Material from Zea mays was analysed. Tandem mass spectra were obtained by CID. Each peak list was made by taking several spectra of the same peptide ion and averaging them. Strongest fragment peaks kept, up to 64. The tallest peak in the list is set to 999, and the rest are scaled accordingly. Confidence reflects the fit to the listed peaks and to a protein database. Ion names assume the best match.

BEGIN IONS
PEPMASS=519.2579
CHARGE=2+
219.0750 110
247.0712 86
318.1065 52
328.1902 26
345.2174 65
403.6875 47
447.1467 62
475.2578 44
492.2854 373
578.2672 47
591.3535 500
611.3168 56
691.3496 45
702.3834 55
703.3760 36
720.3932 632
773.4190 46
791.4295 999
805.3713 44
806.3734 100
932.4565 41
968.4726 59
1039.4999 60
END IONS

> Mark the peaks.
| m/z | ion |
|---|---|
| 345.2174 | y3 +AVR |
| 492.2854 | y4 +F |
| 591.3535 | y5 +V |
| 720.3932 | y6 +E |
| 791.4295 | y7 +A |
| 247.0712 | b2 +DM |
| 318.1065 | b3 +A |
| 447.1467 | b4 +E |
| 328.1902 | y3-NH3 |
| 475.2578 | y4-NH3 |
| 702.3834 | y6-H2O |
| 773.4190 | y7-H2O |
| 219.0750 | a2 |
| 703.3760 | y6-H2O+i |

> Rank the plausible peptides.
1. DMAEVFAVR | 0.99

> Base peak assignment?
The ion at m/z 791.4295 is y7, corresponding to the last 7 residues (AEVFAVR), charge 1+.

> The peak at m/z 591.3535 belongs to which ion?
The annotation at m/z 591.3535 is y5, which stands for the last 5 residues (VFAVR), charge 1+.

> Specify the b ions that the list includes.
b2, b3 and b4.

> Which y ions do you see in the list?
y3, y4, y5, y6 and y7.